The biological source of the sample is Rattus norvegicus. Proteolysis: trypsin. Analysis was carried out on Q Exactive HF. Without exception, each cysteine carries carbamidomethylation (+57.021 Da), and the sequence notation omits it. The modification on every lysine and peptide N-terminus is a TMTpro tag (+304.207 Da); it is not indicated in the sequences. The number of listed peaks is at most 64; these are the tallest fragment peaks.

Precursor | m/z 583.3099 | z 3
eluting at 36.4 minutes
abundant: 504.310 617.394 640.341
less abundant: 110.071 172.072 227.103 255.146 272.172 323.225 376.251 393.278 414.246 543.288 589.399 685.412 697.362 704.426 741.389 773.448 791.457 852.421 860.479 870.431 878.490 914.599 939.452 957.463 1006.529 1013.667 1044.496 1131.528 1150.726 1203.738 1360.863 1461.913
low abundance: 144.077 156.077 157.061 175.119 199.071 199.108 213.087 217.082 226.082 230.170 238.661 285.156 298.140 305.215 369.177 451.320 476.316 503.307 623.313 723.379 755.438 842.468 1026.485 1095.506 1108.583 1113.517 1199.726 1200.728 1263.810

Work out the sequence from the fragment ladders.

From precursor m/z 583.3099 and charge 3+, the neutral mass comes to 1746.908 Da.

Stepping through the y ions from the C-terminus, beginning from water plus a proton (19.018):
y1 175.119: +156.101 = R
y2 272.172: +97.053 = P
y4 414.246: +142.074 = possibly A + A
y5 543.288: +129.042 = E
y6 640.341: +97.053 = P
y7 741.389: +101.048 = T
y8 870.431: +129.042 = E
y9 957.463: +87.032 = S
y10 1044.496: +87.033 = S
y11 1131.528: +87.032 = S
Delta mass, final y ion to intact peptide (MH+): 616.39 = a gap of unknown composition

In the b series, reading runs from the N-terminus and begins at a proton (1.007):
b1 376.251: +375.244 = A with the terminal +304.21
b2 504.310: +128.059 = Q
b3 617.394: +113.084 = L/I
b4 704.426: +87.032 = S
b5 791.457: +87.031 = S
b6 878.490: +87.033 = S
b8 1108.583: +230.093 = a gap that fits E + T, or M + V (order open)

Partial sequence: AQLSSSETPE[142.074]PR. I and L are not distinguished.

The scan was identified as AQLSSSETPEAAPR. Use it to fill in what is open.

AA accounts for the 142.074 gap (calc. 142.074).
The whole peptide comes to 1746.907 Da, against 1746.908 measured.

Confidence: secure
Peak annotations: 175.119 y(1), 272.172 y(2), 414.246 y(4), 543.288 y(5), 640.341 y(6), 741.389 y(7), 870.431 y(8), 957.463 y(9), 1044.496 y(10), 1131.528 y(11), 376.251 b(1), 504.310 b(2), 617.394 b(3), 704.426 b(4), 791.457 b(5), 878.490 b(6), 1108.583 b(8), 255.146 y(2)-NH3, 623.313 y(6)-NH3, 723.379 y(7)-H2O, 852.421 y(8)-H2O, 939.452 y(9)-H2O, 1026.485 y(10)-H2O, 1113.517 y(11)-H2O, 773.448 b(5)-H2O, 860.479 b(6)-H2O, 476.316 a(2), 589.399 a(3), 199.071 internal-SE-H2O, 199.108 internal-TP, 217.082 internal-SE, 227.103 internal-PE, 298.140 internal-PEA, 369.177 internal-PEAA, 305.215 whole tag